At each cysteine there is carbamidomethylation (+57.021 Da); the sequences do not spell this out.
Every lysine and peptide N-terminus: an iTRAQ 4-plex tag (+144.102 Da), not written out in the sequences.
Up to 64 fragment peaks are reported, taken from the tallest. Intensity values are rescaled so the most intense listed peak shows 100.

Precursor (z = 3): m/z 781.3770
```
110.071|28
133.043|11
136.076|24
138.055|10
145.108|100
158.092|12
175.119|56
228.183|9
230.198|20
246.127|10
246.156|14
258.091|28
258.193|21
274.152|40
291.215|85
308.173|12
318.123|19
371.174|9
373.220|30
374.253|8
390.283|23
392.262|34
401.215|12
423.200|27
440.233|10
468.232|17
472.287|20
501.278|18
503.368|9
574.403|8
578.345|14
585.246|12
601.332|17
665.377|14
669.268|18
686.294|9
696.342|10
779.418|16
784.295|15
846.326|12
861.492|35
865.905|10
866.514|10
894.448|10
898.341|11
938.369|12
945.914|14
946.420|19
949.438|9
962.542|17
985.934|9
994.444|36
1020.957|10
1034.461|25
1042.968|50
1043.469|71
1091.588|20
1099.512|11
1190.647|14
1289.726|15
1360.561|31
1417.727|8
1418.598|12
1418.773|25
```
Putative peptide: LPPCLTRPTSTQCTSYCR
Confidence: confident, 99%
Mods: only the fixed ones | Elemental formula: C94[13C]3H160N29[15N]O31S3 | Precursor error: -0.3 ppm | Explained intensity: 44% | Bonds covered: 9 of 17 | Source protein: WAP four-disulfide core domain 16 (Wfdc16, A2A5H4) | Location: 50-67
Assigned peaks:
* 133.043 = immonium C(cam)
* 136.076 = immonium Y
* 145.108 = whole tag
* 158.092 = y1-NH3
* 175.119 = y1
* 230.198 = a1
* 258.193 = b1
* 318.123 = y2-NH3
* 371.174 = int PCL
* 585.246 = y4
* 669.268 = y5-NH3
* 686.294 = y5
* 846.326 = y6
* 865.905 = y14++
* 945.914 = y15++
* 946.420 = y15++ 13C
* 985.934 = y16-NH3++
* 994.444 = y16++
* 1034.461 = y17-NH3++
* 1042.968 = y17++
* 1043.469 = y17++ 13C
* 1360.561 = y11

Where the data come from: The sample analysed here came from Mus musculus. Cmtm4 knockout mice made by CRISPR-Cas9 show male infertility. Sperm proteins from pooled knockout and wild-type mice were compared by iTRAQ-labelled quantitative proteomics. Proteolytic enzyme: trypsin. Spectra were acquired on Q Exactive.